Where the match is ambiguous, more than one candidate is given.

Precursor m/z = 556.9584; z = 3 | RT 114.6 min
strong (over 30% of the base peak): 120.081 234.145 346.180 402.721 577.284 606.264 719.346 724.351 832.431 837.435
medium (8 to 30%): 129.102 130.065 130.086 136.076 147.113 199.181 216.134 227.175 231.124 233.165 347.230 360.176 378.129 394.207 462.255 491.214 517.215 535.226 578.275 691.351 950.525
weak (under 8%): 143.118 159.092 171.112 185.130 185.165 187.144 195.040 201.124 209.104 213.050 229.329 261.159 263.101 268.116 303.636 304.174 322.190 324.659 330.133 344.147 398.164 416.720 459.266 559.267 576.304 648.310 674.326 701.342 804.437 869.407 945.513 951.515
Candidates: {"DN[Ammonia-loss]GKHALIIFDDLSK": "more likely than not, 70%", "other": "less likely, 30%"}
Assigned peaks:
imm(F) 120.081
y1-H2O 129.102
y1-NH3 130.086
y1 147.113
int(AL) 185.130
b2-H2O 195.040
int(LI-CO) 199.181
int(LS) 201.124
int(HA) 209.104
b2 213.050
y2-H2O 216.134
int(LI) 227.175
int(IF-CO) 233.165
y2 234.145
int(IF) 261.159
int(FD) 263.101
b5++ 268.116
b6++ 303.636
int(HAL) 322.190
int(DDL) 344.147
y3 347.230
b7++ 360.176
int(FDD) 378.129
b4 398.164
b8++ 416.720
y4 462.255
int(IFDD) 491.214
b5-H2O 517.215
b5 535.226
y5-H2O 559.267
y5 577.284
b6 606.264
a7 691.351
b7-H2O 701.342
b7 719.346
y6 724.351
a8 804.437
b8 832.431
y7 837.435
b9 945.513
y8 950.525

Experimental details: Biological source: Caenorhabditis elegans. Experimental condition: material: whole animals, neuronal proteins labelled by TurboID; genotype: pan-neuronal pkc-1(A160E) gain of function; pan-neuronal TurboID; time: young adult; extract: streptavidin-enriched proteins, total peptides. Protein cleavage by trypsin. Mass spectrometer: Q Exactive HF. Fragmentation method: HCD.